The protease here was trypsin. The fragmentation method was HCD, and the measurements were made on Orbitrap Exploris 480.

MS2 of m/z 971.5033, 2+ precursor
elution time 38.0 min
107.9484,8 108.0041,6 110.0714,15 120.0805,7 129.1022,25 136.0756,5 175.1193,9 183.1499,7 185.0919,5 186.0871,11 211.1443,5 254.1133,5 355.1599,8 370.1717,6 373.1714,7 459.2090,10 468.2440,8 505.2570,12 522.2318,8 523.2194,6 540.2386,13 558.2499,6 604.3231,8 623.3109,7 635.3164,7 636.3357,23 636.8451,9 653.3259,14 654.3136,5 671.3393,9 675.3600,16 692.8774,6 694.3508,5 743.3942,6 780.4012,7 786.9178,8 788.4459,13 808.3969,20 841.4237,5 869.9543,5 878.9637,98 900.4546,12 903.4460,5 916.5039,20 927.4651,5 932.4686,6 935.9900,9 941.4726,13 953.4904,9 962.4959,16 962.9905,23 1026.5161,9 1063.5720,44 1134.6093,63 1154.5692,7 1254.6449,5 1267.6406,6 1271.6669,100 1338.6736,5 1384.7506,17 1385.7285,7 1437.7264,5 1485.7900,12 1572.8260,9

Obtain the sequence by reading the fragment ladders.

Taking the precursor at m/z 971.5033 with its charge of 2+, we get a neutral mass of 1940.992 Da.

y series, reading in from the C-terminus, initial value water plus a proton (19.018):
y1 175.1193: +156.1015 = R
y ion 505.2570: +330.1377 = an unassigned stretch
y ion 604.3231: +99.0661 = V
y ion 675.3600: +71.0369 = A
y ion 788.4459: +113.0859 = L/I
y ion 916.5039: +128.0580 = Q
y ion 1063.5720: +147.0681 = F
y ion 1134.6093: +71.0373 = A
y ion 1271.6669: +137.0576 = H
y ion 1384.7506: +113.0837 = L/I
y ion 1485.7900: +101.0394 = T
y ion 1572.8260: +87.0360 = S
From the last y ion up to MH+: 369.17 = an unassigned stretch

b fragments, read from the N-terminus, starting with one proton (1.007):
b2 186.0871: +185.0798 = maybe A + N, or G + Q; order not shown
b4 370.1717: +184.0846 = maybe P + S; order not shown
b6 558.2499: +188.0782 = maybe G + M, or S + T; order not shown
b7 671.3393: +113.0894 = L/I
b8 808.3969: +137.0576 = H
b ion 1154.5692: +346.1723 = an unassigned stretch
b ion 1267.6406: +113.0714 = L/I
b ion 1338.6736: +71.0330 = A
b ion 1437.7264: +99.0528 = V

Together the steps give [185.0798 Da][184.0846 Da]STLHAFQLAV[330.1377 Da]R, with each open stretch written as its mass. Mass does not tell L from I, so L stands for either.

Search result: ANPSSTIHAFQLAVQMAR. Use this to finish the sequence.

Gap 185.0798 -> AN (185.080)
Gap 184.0846 -> PS (184.085)
Gap 330.1377 -> QMA (330.136)
Peptide mass: 1940.989 Da (calculated).

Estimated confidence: secure, 99%
Fragment assignments:
- 175.1193: y_1
- 505.2570: y_4
- 604.3231: y_5
- 675.3600: y_6
- 788.4459: y_7
- 916.5039: y_8
- 1063.5720: y_9
- 1134.6093: y_10
- 1271.6669: y_11
- 636.3357: y_11^2
- 1384.7506: y_12
- 692.8774: y_12^2
- 1485.7900: y_13
- 743.3942: y_13^2
- 1572.8260: y_14
- 786.9178: y_14^2
- 878.9637: y_16^2
- 935.9900: y_17^2
- 186.0871: b_2
- 370.1717: b_4
- 558.2499: b_6
- 671.3393: b_7
- 808.3969: b_8
- 1154.5692: b_11
- 1267.6406: b_12
- 1338.6736: b_13
- 1437.7264: b_14
- 1254.6449: y_11-NH3
- 869.9543: y_16-H2O^2
- 927.4651: y_17-NH3^2
- 540.2386: b_6-H2O
- 653.3259: b_7-H2O
- 654.3136: b_7-NH3
- 780.4012: a_8
- 962.4959: precursor-H2O^2
- 962.9905: precursor-NH3^2
- 185.0919: internal-PS
- 373.1714: internal-PSST
- 623.3109: internal-PSSTIH
- 110.0714: imm. H
- 120.0805: imm. F